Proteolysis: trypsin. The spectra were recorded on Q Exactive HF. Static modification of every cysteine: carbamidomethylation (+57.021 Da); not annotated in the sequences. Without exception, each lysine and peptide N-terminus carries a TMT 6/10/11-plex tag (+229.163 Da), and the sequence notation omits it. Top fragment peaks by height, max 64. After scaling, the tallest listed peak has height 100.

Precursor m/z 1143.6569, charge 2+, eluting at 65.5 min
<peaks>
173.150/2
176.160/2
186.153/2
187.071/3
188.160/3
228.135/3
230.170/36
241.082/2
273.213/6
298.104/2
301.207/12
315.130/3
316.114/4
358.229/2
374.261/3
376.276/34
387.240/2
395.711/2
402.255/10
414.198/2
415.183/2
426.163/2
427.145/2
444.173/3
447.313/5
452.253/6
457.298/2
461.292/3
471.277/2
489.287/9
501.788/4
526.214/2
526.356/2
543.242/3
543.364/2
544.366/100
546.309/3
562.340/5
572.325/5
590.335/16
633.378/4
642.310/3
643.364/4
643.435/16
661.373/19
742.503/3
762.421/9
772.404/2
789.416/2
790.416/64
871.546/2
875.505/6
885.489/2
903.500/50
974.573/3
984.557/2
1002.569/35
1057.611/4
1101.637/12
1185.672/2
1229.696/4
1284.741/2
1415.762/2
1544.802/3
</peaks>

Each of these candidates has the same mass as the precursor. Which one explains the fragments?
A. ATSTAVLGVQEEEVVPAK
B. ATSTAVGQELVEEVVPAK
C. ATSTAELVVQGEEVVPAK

C, ATSTAELVVQGEEVVPAK.

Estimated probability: 99%
Fragment ions:
* 544.366 = y3+
* 790.416 = b6+
* 903.500 = b7+
* 230.170 = whole tag
* 1002.569 = b8+
* 376.276 = y1+
* 661.373 = b5+
* 643.435 = y4+
* 590.335 = b4+
* 1101.637 = b9+
* 301.207 = b1+
* 402.255 = b2+
* 489.287 = b3+
* 762.421 = a6+
* 273.213 = a1+
* 875.505 = a7+
* 447.313 = y2+
* 562.340 = a4+
* 572.325 = b4-H2O+
* 1057.611 = y8+
* 633.378 = a5+
* 316.114 = int(GEE)
* 1229.696 = b10+
* 643.364 = b5-H2O+
* 974.573 = a8+
* 444.173 = int(QGEE)
* 228.135 = int(VQ)
* 742.503 = y5+
* 1544.802 = b13+
* 461.292 = a3+
* 374.261 = a2+
* 315.130 = int(QGE)
* 187.071 = int(GE)
* 415.183 = int(GEEV)
* 871.546 = y6+
* 885.489 = b7-H2O+
* 298.104 = int(GEE-H2O)
* 1415.762 = b12+
* 984.557 = b8-H2O+
* 414.198 = int(VQGE)
* 772.404 = b6-H2O+
* 526.356 = y3-H2O+
* 1284.741 = y10+
* 1185.672 = y9+
* 471.277 = b3-H2O+